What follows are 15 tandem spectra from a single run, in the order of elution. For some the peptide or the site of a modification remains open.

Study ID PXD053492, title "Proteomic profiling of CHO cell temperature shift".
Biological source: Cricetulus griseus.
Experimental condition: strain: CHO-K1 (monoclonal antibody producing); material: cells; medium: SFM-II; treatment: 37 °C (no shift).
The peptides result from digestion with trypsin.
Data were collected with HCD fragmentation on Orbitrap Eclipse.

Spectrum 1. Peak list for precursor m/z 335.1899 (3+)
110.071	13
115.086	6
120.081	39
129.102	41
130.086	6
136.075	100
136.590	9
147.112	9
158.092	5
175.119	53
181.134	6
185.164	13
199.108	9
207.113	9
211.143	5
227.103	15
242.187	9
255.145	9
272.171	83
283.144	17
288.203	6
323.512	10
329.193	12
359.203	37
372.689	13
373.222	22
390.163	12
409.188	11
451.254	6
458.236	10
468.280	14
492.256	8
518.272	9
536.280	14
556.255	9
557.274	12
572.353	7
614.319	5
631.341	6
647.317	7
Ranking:
1) KLPEYTPR: secure
Assignments:
mz,ion
136.08,Imm-Y
136.59,y2^2
158.09,y1-NH3
175.12,y1
199.11,int TP
211.14,int LP
227.10,int PE
242.19,b2
255.15,y2-NH3
272.17,y2
329.19,prec-H2O^3
372.69,y6-H2O^2
373.22,y3
390.16,int PEY
451.25,b4-NH3
468.28,b4
518.27,y4-H2O
536.28,y4
614.32,b5-NH3
631.34,b5
647.32,y5-H2O

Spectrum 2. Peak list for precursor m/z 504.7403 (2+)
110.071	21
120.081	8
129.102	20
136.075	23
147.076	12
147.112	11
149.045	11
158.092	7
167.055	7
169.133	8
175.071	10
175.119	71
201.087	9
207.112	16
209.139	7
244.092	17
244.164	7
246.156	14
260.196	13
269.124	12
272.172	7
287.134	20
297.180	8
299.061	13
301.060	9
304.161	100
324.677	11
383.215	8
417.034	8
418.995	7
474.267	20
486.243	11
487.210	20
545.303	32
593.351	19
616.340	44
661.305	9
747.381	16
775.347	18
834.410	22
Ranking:
1) SSSMAAGLER: secure
Assignments:
mz,ion
147.08,a2
158.09,y1-NH3
175.07,b2
175.12,y1
244.09,b3-H2O
287.13,y2-NH3
304.16,y2
474.27,y4
545.30,y5
616.34,y6
747.38,y7
834.41,y8

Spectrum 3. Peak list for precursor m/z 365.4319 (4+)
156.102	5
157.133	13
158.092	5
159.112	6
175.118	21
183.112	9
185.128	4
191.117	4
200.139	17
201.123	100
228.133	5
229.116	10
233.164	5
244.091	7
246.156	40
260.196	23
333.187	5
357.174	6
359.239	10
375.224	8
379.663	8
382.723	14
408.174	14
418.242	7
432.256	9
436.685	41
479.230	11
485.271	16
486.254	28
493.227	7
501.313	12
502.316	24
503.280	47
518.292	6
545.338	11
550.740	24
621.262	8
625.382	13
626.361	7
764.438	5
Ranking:
1) YRADDHGGLDLAR: secure
Assignments:
mz,ion
158.09,y1-NH3
175.12,y1
228.13,int GGL
246.16,y2
359.24,y3
379.66,b6^2
408.17,b7^2
436.69,b8^2
493.23,b9^2
550.74,b10^2
621.26,b5
626.36,y6-H2O

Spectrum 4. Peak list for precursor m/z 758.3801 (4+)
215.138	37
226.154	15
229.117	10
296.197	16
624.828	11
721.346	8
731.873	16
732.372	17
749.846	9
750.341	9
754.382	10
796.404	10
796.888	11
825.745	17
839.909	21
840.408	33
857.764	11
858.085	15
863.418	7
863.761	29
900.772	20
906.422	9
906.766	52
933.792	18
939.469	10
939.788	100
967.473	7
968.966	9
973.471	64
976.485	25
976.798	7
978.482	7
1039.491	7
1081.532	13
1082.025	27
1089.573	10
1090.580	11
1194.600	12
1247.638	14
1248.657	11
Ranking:
1) LTVENSPKPETGVSESQGTLGEEEEKKK: probable
Assignments:
mz,ion
215.14,b2
296.20,b3-H2O
721.35,y20^3
731.87,y13^2
732.37,y13^2 iso1
796.40,y14^2
839.91,y15^2
840.41,y15^2 iso1
863.42,y24^3
939.47,y26^3
976.49,y8
1081.53,y20^2
1082.03,y20^2 iso1
1089.57,y9
1090.58,y9 iso1
1247.64,y11

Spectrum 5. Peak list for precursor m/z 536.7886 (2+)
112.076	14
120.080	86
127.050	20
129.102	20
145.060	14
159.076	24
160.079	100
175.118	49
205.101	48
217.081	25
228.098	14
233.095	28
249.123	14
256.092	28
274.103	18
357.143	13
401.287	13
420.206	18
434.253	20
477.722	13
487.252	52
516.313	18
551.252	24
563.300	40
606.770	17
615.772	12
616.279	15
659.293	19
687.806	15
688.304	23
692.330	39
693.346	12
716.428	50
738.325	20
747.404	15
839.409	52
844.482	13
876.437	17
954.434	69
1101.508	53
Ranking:
1) GGGGGASLDLLR: probable
Assignments:
mz,ion
175.12,y1
401.29,y3
516.31,y4
716.43,y6
844.48,y8
Probable co-eluting peptide: MTGSEFDFEEMKR (3+), giving b2 233.10, y3 434.25, y4 563.30, y6 839.41, y7 954.43

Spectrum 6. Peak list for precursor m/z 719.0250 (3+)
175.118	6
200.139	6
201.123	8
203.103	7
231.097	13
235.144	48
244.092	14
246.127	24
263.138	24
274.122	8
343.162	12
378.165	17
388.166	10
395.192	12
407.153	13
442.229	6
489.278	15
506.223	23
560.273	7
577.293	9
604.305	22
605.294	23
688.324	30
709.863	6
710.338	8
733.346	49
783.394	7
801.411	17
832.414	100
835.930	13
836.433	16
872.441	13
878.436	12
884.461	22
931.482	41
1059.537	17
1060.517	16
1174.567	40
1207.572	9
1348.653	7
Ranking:
1) C(+57.02)LNPPPKPEPFPFGQSSQK: probable
Assignments:
mz,ion
246.13,a2
274.12,b2
388.17,b3
560.27,y5-NH3
577.29,y5
835.93,y15^2
836.43,y15^2 iso1
878.44,y8
884.46,y16^2
1348.65,y12

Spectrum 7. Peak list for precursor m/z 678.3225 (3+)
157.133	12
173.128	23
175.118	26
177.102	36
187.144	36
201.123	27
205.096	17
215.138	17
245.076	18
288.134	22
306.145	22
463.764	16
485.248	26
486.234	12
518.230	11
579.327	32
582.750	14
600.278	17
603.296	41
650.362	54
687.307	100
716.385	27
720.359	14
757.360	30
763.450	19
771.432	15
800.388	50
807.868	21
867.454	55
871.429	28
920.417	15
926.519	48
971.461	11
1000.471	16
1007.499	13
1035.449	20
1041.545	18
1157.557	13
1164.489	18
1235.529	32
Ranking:
1) GFTLADEEEDPLIYQHR: secure
Assignments:
mz,ion
175.12,y1
177.10,a2
205.10,b2
288.13,b3-H2O
306.15,b3
463.76,y7^2
603.30,y4
716.39,y5
807.87,y13^2
926.52,y7
1041.55,y8
Probable co-eluting peptide: AFTHTAQYDEAISDYFR (3+), giving y3 485.25, y4 600.28, y5 687.31, b7 757.36, y6 800.39, y7 871.43, b8 920.42, y8 1000.47, b9 1035.45, b10 1164.49, b11 1235.53

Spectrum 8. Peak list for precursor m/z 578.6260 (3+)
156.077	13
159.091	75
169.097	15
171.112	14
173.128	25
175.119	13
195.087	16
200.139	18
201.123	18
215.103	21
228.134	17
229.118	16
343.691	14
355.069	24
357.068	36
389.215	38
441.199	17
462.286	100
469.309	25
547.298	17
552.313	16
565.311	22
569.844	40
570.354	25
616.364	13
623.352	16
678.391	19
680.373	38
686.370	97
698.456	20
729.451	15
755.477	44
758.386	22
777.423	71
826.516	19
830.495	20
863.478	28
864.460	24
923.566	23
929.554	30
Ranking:
1) VDVEALENSPGATYIR: probable
Assignments:
mz,ion
175.12,y1
215.10,b2
389.22,y7^2
552.31,y4
623.35,y5
680.37,y6
777.42,y7
864.46,y8
Probable co-eluting peptide: FSPAGPILSIR (2+), giving y6 698.46, y7 755.48, y8 826.52, y9 923.57

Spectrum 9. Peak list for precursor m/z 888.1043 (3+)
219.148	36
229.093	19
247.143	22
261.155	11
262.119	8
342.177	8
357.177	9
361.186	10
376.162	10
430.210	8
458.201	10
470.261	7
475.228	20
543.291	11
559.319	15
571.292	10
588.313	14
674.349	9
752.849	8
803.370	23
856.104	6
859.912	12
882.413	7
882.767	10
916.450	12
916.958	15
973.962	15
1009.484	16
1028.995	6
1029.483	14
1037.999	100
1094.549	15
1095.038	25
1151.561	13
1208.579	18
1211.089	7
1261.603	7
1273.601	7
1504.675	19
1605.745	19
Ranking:
1) VFNNIGADLLTGGESENKEDGLQNK: secure
Assignments:
mz,ion
219.15,a2
229.09,int NN
247.14,b2
261.16,y2
262.12,int FN
342.18,int NNI
357.18,int IGAD
361.19,b3
376.16,int FNN
458.20,b4-NH3
475.23,b4
559.32,y5
571.29,b5-NH3
588.31,b5
674.35,y6
752.85,y14^2
803.37,y15^2
859.91,y16^2
916.45,y17^2
916.96,y17^2 iso1
973.96,y18^2
1009.48,y19^2
1029.00,y20-H2O^2
1029.48,y20-NH3^2
1038.00,y20^2
1094.55,y21^2
1151.56,y22^2
1208.58,y23^2
1261.60,y11
1273.60,y24-NH3^2
1504.68,y14
1605.75,y15

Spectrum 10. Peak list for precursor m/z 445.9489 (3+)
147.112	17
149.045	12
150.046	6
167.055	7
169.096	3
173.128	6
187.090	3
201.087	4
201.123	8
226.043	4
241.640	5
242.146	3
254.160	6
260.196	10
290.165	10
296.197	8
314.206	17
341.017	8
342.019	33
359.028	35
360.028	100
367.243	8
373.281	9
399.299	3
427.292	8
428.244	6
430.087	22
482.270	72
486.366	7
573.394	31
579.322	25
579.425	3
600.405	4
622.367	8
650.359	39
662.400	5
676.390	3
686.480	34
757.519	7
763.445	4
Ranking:
1) RPIDPALSLLIK: secure
Assignments:
mz,ion
147.11,y1
169.10,int PA
173.13,int LS-CO
201.12,int LS
241.64,b4^2
254.16,b2
260.20,y2
290.17,b5^2
296.20,int LSL-H2O
314.21,int LSL
367.24,b3
373.28,y3
427.29,int LSLL
482.27,b4
486.37,y4
573.39,y5
579.32,b5
622.37,a6
650.36,b6
686.48,y6
757.52,y7
763.45,b7

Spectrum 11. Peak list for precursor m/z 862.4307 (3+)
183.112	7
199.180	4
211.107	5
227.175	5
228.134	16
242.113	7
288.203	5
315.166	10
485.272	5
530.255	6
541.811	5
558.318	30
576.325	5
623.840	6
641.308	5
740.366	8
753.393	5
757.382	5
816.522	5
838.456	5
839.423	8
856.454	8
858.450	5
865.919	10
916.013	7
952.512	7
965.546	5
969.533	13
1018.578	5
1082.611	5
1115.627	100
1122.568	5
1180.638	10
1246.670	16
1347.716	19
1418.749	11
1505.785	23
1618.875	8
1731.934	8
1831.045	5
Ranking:
1) SVQVVNLDPAAEHFNYPVMADIR: uncertain
Assignments:
mz,ion
288.20,y2
315.17,b3
865.92,y15^2
952.51,b9

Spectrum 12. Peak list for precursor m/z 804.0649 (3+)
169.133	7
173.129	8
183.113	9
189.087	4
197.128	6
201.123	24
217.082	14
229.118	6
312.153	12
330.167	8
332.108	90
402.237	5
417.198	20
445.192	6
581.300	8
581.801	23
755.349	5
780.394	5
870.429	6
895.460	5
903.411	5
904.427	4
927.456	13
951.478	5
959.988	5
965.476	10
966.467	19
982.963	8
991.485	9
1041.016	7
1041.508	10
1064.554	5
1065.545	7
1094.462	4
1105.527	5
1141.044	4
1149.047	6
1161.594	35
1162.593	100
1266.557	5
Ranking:
1) LSEVQNMASEEKLEQLLSSM(+15.99)K: probable
Assignments:
mz,ion
173.13,a2
183.11,b2-H2O
201.12,b2
312.15,b3-H2O
330.17,b3
581.30,y5
870.43,y15^2
895.46,y16-CH4SO^2
927.46,y16^2
951.48,y8
982.96,y17-NH3^2
991.49,y17^2
1041.02,y18^2
1064.55,y9
1105.53,y19^2
1149.05,y20^2
Probable co-eluting peptide: TDDIPVWDQEFLK (2+), giving b2 217.08, b3 332.11, b4 445.19, y7 965.48, y9 1161.59

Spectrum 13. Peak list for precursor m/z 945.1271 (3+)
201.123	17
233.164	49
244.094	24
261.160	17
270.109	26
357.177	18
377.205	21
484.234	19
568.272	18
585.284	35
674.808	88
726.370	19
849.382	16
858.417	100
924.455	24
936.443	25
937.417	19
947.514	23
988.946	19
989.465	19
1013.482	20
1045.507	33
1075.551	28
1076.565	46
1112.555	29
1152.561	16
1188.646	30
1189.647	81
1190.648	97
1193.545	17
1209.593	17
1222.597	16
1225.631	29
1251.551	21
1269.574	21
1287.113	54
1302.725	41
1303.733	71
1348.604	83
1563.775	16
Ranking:
1) IFPGDTILETGEVIPPMKDFPDQHH: probable
Assignments:
mz,ion
233.16,a2
261.16,b2
270.11,int PGD
484.23,int PGDTI
674.81,y11^2
726.37,b7-H2O
858.42,y23^3
924.46,y16^2
988.95,y17^2
1045.51,y18^2
1152.56,y20^2
1251.55,y10
1287.11,y23^2
1348.60,y11

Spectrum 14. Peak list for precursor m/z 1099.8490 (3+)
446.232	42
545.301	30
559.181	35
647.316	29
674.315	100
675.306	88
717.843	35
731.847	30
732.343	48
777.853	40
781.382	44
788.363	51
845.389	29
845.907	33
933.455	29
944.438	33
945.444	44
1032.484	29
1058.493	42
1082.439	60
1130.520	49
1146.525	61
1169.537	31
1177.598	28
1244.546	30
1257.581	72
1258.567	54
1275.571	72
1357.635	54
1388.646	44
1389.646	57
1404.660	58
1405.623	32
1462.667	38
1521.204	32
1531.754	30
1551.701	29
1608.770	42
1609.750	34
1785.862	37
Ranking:
1) PC(+57.02)GEDWLSHPLGIVQGFFAQNGVNPDWEK: probable
Assignments:
mz,ion
559.18,b5
674.32,y5
675.31,b12^2
731.85,b13^2
732.34,b13^2 iso1
781.38,b14^2
788.36,y6
944.44,y8
1058.49,y9
1082.44,b9
1169.54,y10-NH3
1257.58,y11
1404.66,y12
1462.67,b13
1551.70,y13
1608.77,y14

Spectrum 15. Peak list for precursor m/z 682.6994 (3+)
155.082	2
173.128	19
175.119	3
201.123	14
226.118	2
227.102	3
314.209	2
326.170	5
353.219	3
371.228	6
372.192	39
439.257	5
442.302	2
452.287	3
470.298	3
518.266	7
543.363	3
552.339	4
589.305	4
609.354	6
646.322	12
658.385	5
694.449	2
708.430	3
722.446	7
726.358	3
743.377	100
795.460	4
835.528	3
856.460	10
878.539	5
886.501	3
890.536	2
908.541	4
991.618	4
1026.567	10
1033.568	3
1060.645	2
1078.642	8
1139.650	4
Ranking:
1) AESPPTFGLLFDIDGVLVR: probable
Assignments:
mz,ion
175.12,y1
543.36,y5
658.39,y6
886.50,y8
1033.57,y9